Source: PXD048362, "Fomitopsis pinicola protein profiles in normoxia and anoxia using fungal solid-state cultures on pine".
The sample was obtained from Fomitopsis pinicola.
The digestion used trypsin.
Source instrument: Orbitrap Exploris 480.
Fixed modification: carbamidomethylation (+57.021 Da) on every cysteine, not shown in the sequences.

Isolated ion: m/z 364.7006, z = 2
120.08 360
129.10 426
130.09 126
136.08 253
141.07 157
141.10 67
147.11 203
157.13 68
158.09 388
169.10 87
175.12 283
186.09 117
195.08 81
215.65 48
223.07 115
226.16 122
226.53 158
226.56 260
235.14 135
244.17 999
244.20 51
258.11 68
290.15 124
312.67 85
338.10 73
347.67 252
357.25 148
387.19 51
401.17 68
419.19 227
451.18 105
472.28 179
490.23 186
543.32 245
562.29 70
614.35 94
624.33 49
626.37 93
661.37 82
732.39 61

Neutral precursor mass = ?
727.387 Da, the result of (m/z minus 1.00728) times 2.

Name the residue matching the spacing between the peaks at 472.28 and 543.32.
It works out to 71.04, which fits alanine (A) (residue mass 71.04).

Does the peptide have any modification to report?
No, there is none to report.

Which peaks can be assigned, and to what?
147.11 → y1
244.17 → y2
357.25 → y3
472.28 → y4
543.32 → y5
614.35 → y6
186.09 → b2
129.10 → y1-H2O
130.09 → y1-NH3
226.16 → y2-H2O
158.09 → a2
258.11 → internal AAD

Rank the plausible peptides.
NAADLPK
Confidence: almost certain

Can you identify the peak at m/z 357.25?
The annotation at m/z 357.25 is y3, which stands for the last 3 residues (LPK), charge 1+.

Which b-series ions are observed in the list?
b2.

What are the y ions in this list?
y1, y2, y3, y4, y5 and y6.

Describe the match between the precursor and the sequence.
We calculate m/z 364.7005, so the error is +0.3 ppm.